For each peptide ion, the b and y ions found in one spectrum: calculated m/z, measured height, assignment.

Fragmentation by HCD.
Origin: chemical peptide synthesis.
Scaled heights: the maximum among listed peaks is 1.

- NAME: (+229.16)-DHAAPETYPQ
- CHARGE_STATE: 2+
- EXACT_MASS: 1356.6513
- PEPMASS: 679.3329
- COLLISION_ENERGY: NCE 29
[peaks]
147.076 = 0.09 [y1] | 244.129 = 1.00 [y2] | 345.197 = 0.02 [b1] | 407.193 = 0.06 [y3] | 425.716 = 0.05 [b6++] | 476.240 = 0.12 [b7++] | 482.256 = 0.03 [b2] | 553.293 = 0.09 [b3]
557.772 = 0.03 [b8++] | 606.298 = 0.02 [b9++] | 624.330 = 0.35 [b4] | 734.336 = 0.02 [y6] | 850.426 = 0.05 [b6] | 951.473 = 0.06 [b7] | 1114.537 = 0.19 [b8]

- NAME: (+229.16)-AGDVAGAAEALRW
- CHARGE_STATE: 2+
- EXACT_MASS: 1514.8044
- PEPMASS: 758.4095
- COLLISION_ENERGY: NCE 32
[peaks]
205.097 = 0.07 [y1] | 301.207 = 0.02 [b1] | 361.198 = 0.06 [y2] | 474.282 = 0.03 [y3] | 545.319 = 0.41 [y4] | 572.324 = 1.00 [b4] | 643.361 = 0.13 [b5] | 656.365 = 0.62 [b12++]
674.362 = 0.04 [y5] | 700.383 = 0.16 [b6] | 745.399 = 0.05 [y6] | 771.420 = 0.25 [b7] | 816.436 = 0.04 [y7] | 842.457 = 0.15 [b8] | 873.458 = 0.12 [y8] | 944.495 = 0.69 [y9]
971.500 = 0.24 [b9] | 1042.537 = 0.14 [b10] | 1155.621 = 0.06 [b11]

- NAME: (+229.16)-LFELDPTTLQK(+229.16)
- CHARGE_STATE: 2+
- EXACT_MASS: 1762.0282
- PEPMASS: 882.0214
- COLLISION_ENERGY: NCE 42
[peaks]
343.254 = 1.00 [b1] | 376.276 = 0.66 [y1] | 490.323 = 0.52 [b2] | 504.334 = 0.47 [y2] | 617.418 = 0.22 [y3] | 619.365 = 0.87 [b3] | 718.466 = 0.16 [y4] | 732.449 = 0.24 [b4]
819.514 = 0.07 [y5] | 847.476 = 0.97 [b5] | 916.567 = 0.65 [y6] | 944.529 = 0.03 [b6] | 1031.593 = 0.05 [y7] | 1045.577 = 0.03 [b7] | 1144.677 = 0.03 [y8]

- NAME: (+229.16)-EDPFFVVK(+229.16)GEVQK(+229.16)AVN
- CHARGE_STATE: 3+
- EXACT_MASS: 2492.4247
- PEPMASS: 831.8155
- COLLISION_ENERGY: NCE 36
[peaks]
133.061 = 0.01 [y1] | 359.213 = 0.15 [b1] | 474.240 = 1.00 [b2] | 571.292 = 0.02 [b3] | 660.424 = 0.04 [y4] | 710.916 = 0.11 [b8++] | 715.940 = 0.05 [y9++] | 718.361 = 0.06 [b4]
739.426 = 0.02 [b9++] | 765.474 = 0.04 [y10++] | 788.483 = 0.23 [y5] | 803.948 = 0.08 [b10++] | 815.009 = 0.02 [y11++] | 853.482 = 0.03 [b11++] | 865.429 = 0.08 [b5] | 887.551 = 0.04 [y6]
888.543 = 0.04 [y12++] | 917.511 = 0.03 [b12++] | 964.498 = 0.06 [b6] | 1010.603 = 0.13 [y14++] | 1016.594 = 0.02 [y7] | 1063.566 = 0.04 [b7] | 1068.117 = 0.01 [y15++] | 1073.615 = 0.06 [y8]
1430.873 = 0.01 [y9]

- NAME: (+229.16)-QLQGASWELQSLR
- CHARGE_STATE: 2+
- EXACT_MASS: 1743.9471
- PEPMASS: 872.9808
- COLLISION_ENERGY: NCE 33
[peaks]
175.119 = 0.39 [y1] | 288.203 = 0.06 [y2] | 358.229 = 1.00 [b1] | 375.235 = 0.12 [y3] | 471.313 = 0.54 [b2] | 503.294 = 0.07 [y4] | 599.371 = 0.50 [b3] | 616.378 = 0.37 [y5]
656.393 = 0.16 [b4] | 727.430 = 0.31 [b5] | 745.420 = 0.07 [y6] | 814.462 = 0.22 [b6] | 931.500 = 0.09 [y7] | 1000.541 = 0.11 [b7] | 1018.532 = 0.15 [y8] | 1089.569 = 0.09 [y9]
1129.584 = 0.31 [b8] | 1146.590 = 0.36 [y10] | 1242.668 = 0.10 [b9] | 1274.649 = 0.24 [y11] | 1370.727 = 0.06 [b10] | 1387.733 = 0.28 [y12] | 1457.759 = 0.04 [b11] | 1570.843 = 0.03 [b12]

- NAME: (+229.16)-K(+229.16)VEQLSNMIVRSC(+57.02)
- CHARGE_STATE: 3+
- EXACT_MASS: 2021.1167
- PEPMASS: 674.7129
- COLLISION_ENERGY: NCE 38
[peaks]
179.048 = 0.21 [y1] | 266.081 = 0.24 [y2] | 294.218 = 0.33 [b1++] | 343.752 = 0.17 [b2++] | 408.273 = 0.90 [b3++] | 422.182 = 0.12 [y3] | 472.302 = 1.00 [b4++] | 521.250 = 0.19 [y4]
528.845 = 0.38 [b5++] | 572.361 = 0.32 [b6++] | 587.428 = 0.09 [b1] | 629.382 = 0.92 [b7++] | 634.334 = 0.20 [y5] | 686.497 = 0.03 [b2] | 694.902 = 0.38 [b8++] | 751.444 = 0.12 [b9++]
765.375 = 0.14 [y6] | 800.978 = 0.05 [b10++] | 815.539 = 0.06 [b3] | 879.418 = 0.14 [y7] | 943.598 = 0.06 [b4] | 966.450 = 0.33 [y8] | 1056.682 = 0.02 [b5] | 1079.534 = 0.13 [y9]
1143.714 = 0.01 [b6] | 1207.592 = 0.09 [y10] | 1257.757 = 0.02 [b7] | 1336.635 = 0.06 [y11] | 1435.703 = 0.04 [y12]

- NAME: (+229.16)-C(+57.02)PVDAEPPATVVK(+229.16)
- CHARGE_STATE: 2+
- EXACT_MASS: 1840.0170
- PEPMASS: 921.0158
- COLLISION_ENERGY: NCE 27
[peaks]
376.276 = 0.51 [y1] | 390.201 = 0.72 [b1] | 470.805 = 0.13 [y7++] | 475.344 = 0.17 [y2] | 487.254 = 0.03 [b2] | 574.413 = 0.08 [y3] | 586.322 = 0.12 [b3] | 675.460 = 0.06 [y4]
701.349 = 0.68 [b4] | 726.419 = 0.04 [y12++] | 772.386 = 0.13 [b5] | 901.429 = 0.81 [b6] | 940.603 = 1.00 [y7] | 998.481 = 0.04 [b7] | 1069.646 = 0.07 [y8] | 1140.683 = 0.41 [y9]
1166.571 = 0.03 [b9] | 1255.710 = 0.08 [y10] | 1267.619 = 0.03 [b10] | 1366.687 = 0.05 [b11] | 1451.831 = 0.28 [y12] | 1465.756 = 0.08 [b12]

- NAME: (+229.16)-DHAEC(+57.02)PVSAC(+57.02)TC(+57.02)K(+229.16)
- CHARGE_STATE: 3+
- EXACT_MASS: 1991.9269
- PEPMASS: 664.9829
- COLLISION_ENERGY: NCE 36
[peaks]
241.632 = 0.06 [b2++] | 277.150 = 0.06 [b3++] | 341.672 = 0.21 [b4++] | 376.276 = 0.32 [y1] | 399.196 = 0.10 [y4++] | 421.687 = 1.00 [b5++] | 470.213 = 0.28 [b6++] | 482.256 = 0.22 [b2]
519.747 = 0.16 [b7++] | 536.306 = 0.46 [y2] | 553.293 = 0.07 [b3] | 563.263 = 0.17 [b8++] | 637.354 = 0.41 [y3] | 682.336 = 0.45 [b4] | 797.385 = 0.43 [y4] | 842.366 = 0.51 [b5]
868.422 = 0.36 [y5] | 955.454 = 0.81 [y6] | 1038.488 = 0.07 [b7] | 1054.522 = 0.10 [y7] | 1151.575 = 0.10 [y8]

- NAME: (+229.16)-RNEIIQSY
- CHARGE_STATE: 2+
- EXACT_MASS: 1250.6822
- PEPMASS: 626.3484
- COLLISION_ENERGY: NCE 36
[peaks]
182.081 = 0.77 [y1] | 269.113 = 0.45 [y2] | 371.724 = 0.45 [b4++] | 386.271 = 0.08 [b1] | 397.172 = 0.08 [y3] | 428.266 = 0.47 [b5++] | 492.295 = 1.00 [b6++] | 535.811 = 0.18 [b7++]
629.357 = 0.47 [b3] | 742.441 = 0.81 [b4] | 752.383 = 0.09 [y6] | 855.525 = 0.48 [b5] | 983.584 = 0.25 [b6]

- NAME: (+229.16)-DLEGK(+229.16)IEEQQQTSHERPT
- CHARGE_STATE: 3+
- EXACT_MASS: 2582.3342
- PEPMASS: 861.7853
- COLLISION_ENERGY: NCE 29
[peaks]
217.118 = 0.17 [y2] | 345.197 = 1.00 [b1] | 373.219 = 0.30 [y3] | 458.281 = 0.15 [b2] | 501.305 = 0.38 [b5++] | 502.262 = 0.13 [y4] | 557.847 = 0.30 [b6++] | 587.324 = 0.32 [b3]
622.369 = 0.64 [b7++] | 639.321 = 0.13 [y5] | 686.890 = 0.68 [b8++] | 726.353 = 0.32 [y6] | 750.919 = 0.28 [b9++] | 814.948 = 0.45 [b10++] | 827.401 = 0.23 [y7] | 878.978 = 0.38 [b11++]
929.502 = 0.23 [b12++] | 955.459 = 0.23 [y8] | 973.018 = 0.13 [b13++] | 999.016 = 0.40 [y15++] | 1063.537 = 0.11 [y16++] | 1083.518 = 0.13 [y9] | 1106.068 = 0.28 [b15++] | 1120.079 = 0.51 [y17++]
1211.576 = 0.15 [y10] | 1340.619 = 0.19 [y11] | 1469.661 = 0.13 [y12]

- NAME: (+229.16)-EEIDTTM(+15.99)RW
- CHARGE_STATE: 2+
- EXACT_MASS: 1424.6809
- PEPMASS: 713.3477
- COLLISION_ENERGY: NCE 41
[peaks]
205.097 = 0.05 [y1] | 359.213 = 0.29 [b1] | 361.198 = 0.09 [y2] | 488.255 = 0.56 [b2] | 601.339 = 0.28 [b3] | 710.329 = 0.03 [y5] | 716.366 = 1.00 [b4] | 817.414 = 0.31 [b5]
918.462 = 0.16 [b6]

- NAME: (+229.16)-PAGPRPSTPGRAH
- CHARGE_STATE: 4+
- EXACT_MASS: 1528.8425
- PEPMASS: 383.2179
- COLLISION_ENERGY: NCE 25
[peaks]
156.077 = 0.04 [y1] | 227.114 = 0.01 [y2] | 269.148 = 0.19 [y5++] | 319.672 = 0.01 [y6++] | 327.223 = 0.01 [b1] | 354.721 = 0.05 [b5++] | 383.215 = 1.00 [y3] | 398.260 = 0.03 [b2]
403.248 = 0.01 [b6++] | 411.714 = 0.01 [y8++] | 435.253 = 0.05 [b11+++] | 440.236 = 0.09 [y4] | 446.764 = 0.21 [b7++] | 455.282 = 0.03 [b3] | 458.932 = 0.03 [b12+++] | 497.288 = 0.20 [b8++]
537.289 = 0.19 [y5] | 538.291 = 0.06 [y10++] | 566.802 = 0.01 [y11++] | 602.321 = 0.01 [y12++] | 638.337 = 0.01 [y6] | 822.422 = 0.01 [y8]

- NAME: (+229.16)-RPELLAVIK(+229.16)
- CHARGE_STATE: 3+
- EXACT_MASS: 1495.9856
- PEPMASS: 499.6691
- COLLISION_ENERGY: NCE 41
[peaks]
306.687 = 0.82 [b3++] | 363.229 = 0.27 [b4++] | 376.276 = 1.00 [y1] | 386.271 = 0.18 [b1] | 419.771 = 0.40 [b5++] | 455.290 = 0.51 [b6++] | 489.360 = 0.92 [y2] | 504.824 = 0.22 [b7++]
561.366 = 0.04 [b8++] | 588.428 = 0.37 [y3] | 612.367 = 0.18 [b3] | 659.465 = 0.39 [y4] | 725.451 = 0.17 [b4] | 772.549 = 0.09 [y5] | 838.535 = 0.13 [b5] | 909.572 = 0.36 [b6]
1008.640 = 0.16 [b7] | 1121.724 = 0.04 [b8]

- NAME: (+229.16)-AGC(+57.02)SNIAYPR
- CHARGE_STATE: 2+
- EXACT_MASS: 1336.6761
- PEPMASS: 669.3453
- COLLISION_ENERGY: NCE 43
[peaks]
175.119 = 0.26 [y1] | 272.172 = 0.40 [y2] | 301.207 = 0.14 [b1] | 358.229 = 0.10 [b2] | 435.235 = 0.09 [y3] | 506.272 = 0.13 [y4] | 518.259 = 0.24 [b3] | 605.291 = 0.11 [b4]
619.356 = 0.08 [y5] | 719.334 = 1.00 [b5] | 733.399 = 0.05 [y6] | 820.431 = 0.05 [y7] | 832.418 = 0.30 [b6] | 903.456 = 0.31 [b7] | 980.462 = 0.05 [y8] | 1037.483 = 0.13 [y9]
1066.519 = 0.04 [b8]